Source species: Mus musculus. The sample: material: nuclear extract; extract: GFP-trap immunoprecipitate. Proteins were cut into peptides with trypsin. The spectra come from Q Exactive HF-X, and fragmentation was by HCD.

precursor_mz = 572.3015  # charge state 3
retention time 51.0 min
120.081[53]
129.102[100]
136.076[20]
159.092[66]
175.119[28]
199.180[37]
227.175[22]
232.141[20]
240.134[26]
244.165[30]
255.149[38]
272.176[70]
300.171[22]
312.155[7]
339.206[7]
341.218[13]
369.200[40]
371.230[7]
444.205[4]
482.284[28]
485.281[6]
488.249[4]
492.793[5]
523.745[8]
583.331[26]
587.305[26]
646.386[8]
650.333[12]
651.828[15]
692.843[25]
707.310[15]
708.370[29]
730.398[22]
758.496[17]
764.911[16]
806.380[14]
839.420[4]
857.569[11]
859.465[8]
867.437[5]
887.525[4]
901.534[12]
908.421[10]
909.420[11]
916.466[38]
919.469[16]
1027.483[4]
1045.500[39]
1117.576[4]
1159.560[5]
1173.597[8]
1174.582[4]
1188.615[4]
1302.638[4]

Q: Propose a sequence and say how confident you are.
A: WLIEKEGEFTLHGR
Probability: 0.99

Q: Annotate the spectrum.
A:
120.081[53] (Imm-F)
129.102[100] (unassigned)
136.076[20] (unassigned)
159.092[66] (Imm-W)
175.119[28] (y1+)
199.180[37] (int. LI-CO)
227.175[22] (int. LI)
232.141[20] (y2+)
240.134[26] (unassigned)
244.165[30] (unassigned)
255.149[38] (unassigned)
272.176[70] (a2+)
300.171[22] (b2+)
312.155[7] (unassigned)
339.206[7] (unassigned)
341.218[13] (unassigned)
369.200[40] (y3+)
371.230[7] (int. IEK)
444.205[4] (unassigned)
482.284[28] (y4+)
485.281[6] (unassigned)
488.249[4] (unassigned)
492.793[5] (unassigned)
523.745[8] (unassigned)
583.331[26] (y5+)
587.305[26] (y10++)
646.386[8] (unassigned)
650.333[12] (unassigned)
651.828[15] (y11++)
692.843[25] (unassigned)
707.310[15] (unassigned)
708.370[29] (y12++)
730.398[22] (y6+)
758.496[17] (unassigned)
764.911[16] (y13++)
806.380[14] (unassigned)
839.420[4] (b7-NH3+)
857.569[11] (unassigned)
859.465[8] (unassigned)
867.437[5] (unassigned)
887.525[4] (unassigned)
901.534[12] (unassigned)
908.421[10] (unassigned)
909.420[11] (unassigned)
916.466[38] (y8+)
919.469[16] (unassigned)
1027.483[4] (y9-H2O+)
1045.500[39] (y9+)
1117.576[4] (unassigned)
1159.560[5] (unassigned)
1173.597[8] (y10+)
1174.582[4] (unassigned)
1188.615[4] (unassigned)
1302.638[4] (y11+)

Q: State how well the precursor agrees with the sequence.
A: The mass error is -0.7 ppm, as the calculated m/z is 572.3019.

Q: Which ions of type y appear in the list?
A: y1, y2, y3, y4, y5, y6, y8, y9, y10, y11, y12 and y13.

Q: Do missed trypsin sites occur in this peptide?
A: Missed cleavage count: 1; located after K5.